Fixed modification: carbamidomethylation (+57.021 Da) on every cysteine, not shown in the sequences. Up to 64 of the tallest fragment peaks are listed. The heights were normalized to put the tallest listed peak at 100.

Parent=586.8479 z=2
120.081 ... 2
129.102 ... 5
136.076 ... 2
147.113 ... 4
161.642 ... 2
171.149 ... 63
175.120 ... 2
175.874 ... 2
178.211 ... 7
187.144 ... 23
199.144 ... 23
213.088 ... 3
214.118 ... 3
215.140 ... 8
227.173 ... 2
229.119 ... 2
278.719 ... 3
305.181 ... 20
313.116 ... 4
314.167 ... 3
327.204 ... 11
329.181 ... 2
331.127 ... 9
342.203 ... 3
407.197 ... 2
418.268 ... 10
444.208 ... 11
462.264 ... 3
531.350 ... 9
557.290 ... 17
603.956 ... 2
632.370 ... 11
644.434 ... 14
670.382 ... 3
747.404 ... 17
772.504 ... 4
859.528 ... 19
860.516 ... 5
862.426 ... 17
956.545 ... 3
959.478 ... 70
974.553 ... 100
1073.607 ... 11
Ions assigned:
147.113  y1
305.181  y3
418.268  y4
531.350  y5
644.434  y6
772.504  y7
859.528  y8
974.553  y9
1073.607  y10
199.144  b2
314.167  b3
129.102  y1-H2O
956.545  y9-H2O
171.149  a2
227.173  internal-LL
313.116  internal-DSQ-H2O
329.181  internal-SQL
331.127  internal-DSQ
444.208  internal-DSQL
Peptide call: VVDSQLLISAK - near certain
PTMs: none
Elemental formula: C52H93N13O17
Theoretical neutral mass: 1171.6812 Da
Share of listed intensity explained: 59%
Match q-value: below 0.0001
Precursor neutral mass: 1171.681 Da

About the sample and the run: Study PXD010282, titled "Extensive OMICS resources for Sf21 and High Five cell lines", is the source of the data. The study covers Spodoptera frugiperda and Trichoplusia ni. Recorded for this sample: strain: High Five; material: cells; extract: tryptic peptides, high pH reversed-phase prefractionated; method: MaxQuant Andromeda peak list, HCD FTMS. Digestion of the proteins employed trypsin. Fragment peaks have been charge-reduced to 1+ wherever their charge could be determined.